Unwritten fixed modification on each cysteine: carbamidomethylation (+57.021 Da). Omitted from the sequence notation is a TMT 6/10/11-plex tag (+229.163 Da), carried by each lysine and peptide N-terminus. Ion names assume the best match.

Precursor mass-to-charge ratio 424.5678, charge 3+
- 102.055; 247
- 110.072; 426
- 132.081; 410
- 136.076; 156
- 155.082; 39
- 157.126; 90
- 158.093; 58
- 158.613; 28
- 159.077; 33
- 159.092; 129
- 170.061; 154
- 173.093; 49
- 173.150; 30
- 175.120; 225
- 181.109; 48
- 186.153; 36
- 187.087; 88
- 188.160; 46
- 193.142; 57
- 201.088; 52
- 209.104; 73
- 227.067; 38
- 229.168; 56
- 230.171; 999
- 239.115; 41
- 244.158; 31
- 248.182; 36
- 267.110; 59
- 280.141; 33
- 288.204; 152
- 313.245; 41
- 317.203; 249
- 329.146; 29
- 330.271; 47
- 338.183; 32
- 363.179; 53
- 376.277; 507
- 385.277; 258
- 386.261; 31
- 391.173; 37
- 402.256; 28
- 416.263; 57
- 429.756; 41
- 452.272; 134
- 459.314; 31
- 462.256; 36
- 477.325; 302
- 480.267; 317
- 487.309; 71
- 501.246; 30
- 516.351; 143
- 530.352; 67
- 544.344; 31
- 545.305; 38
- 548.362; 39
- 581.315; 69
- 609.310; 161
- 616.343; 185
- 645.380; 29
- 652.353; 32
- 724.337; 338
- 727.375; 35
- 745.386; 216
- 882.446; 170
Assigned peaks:
102.055	immonium E
136.076	immonium Y
230.171	whole tag
317.203	b1+
376.277	y1+
452.272	a2+
459.314	y2-H2O+
462.256	b2-H2O+
477.325	y2+
480.267	b2+
530.352	y3-H2O+
548.362	y3+
581.315	a3+
609.310	b3+
645.380	y4-H2O+
724.337	b4+
Interpretation: SYEDATK - almost certain
Molecular formula: C50[13C]8H92N10[15N]2O19
Calculated mass: 1270.6811 Da
Precursor mass error: +0.4 ppm
Matched intensity: 47%
Cleavages seen: 6 of 6
From protein: Replication protein A 70 kDa DNA-binding subunit (RPA1, P27694)
Protein positions: 325-331
Taxon: Homo sapiens
Measured neutral mass: 1270.682 Da
Order not shown by the fragments: none

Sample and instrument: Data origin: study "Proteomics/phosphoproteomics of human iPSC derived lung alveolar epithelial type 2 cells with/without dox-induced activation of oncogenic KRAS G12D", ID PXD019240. Derived from Homo sapiens. Conditions of this sample: strain: iPSC line with NKX2-1 GFP and SFTPC tdTomato reporters; material: iPSC-derived alveolar epithelial type 2 cells; genotype: doxycycline-inducible KRAS G12D in AAVS1; extract: whole proteome; tmt mix: doxycycline vs vehicle. Digestion enzyme: trypsin. These spectra were measured on Q Exactive HF-X. Fragments with a clear isotope pattern were recalculated as singly charged ions.